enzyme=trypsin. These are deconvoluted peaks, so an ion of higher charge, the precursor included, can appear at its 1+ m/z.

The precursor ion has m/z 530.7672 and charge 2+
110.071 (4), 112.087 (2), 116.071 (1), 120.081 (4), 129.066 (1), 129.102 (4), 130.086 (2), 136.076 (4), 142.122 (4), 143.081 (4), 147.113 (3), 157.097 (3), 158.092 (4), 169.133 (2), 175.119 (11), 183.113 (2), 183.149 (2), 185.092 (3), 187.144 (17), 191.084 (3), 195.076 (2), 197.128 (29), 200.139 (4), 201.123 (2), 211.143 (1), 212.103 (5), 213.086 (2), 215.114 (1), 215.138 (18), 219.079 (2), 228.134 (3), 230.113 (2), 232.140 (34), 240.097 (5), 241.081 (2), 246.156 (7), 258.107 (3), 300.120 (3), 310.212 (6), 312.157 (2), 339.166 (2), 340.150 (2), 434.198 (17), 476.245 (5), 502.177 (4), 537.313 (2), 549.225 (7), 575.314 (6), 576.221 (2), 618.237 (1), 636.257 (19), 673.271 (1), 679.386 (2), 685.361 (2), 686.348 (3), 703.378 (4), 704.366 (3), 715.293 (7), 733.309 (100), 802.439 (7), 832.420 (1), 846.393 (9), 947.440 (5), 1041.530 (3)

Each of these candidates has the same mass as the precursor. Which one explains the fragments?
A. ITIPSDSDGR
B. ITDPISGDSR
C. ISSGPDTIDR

Final answer: A, ITIPSDSDGR. b and y ions matched to peaks: 9 for A, 5 for B and 3 for C.

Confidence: almost certain
Explained peaks: 112.087: imm R-NH3 | 157.097: int. PS-CO | 158.092: y1-NH3 | 175.119: y1 | 183.149: int. IP-CO | 185.092: int. PS | 187.144: a2 | 197.128: b2-H2O | 211.143: int. IP | 215.114: y2-NH3 | 215.138: b2 | 232.140: y2 | 300.120: int. PSD | 310.212: b3-H2O | 434.198: y4 | 502.177: int. PSDSD | 549.225: y5 | 636.257: y6 | 715.293: y7-H2O | 733.309: y7 | 846.393: y8 | 947.440: y9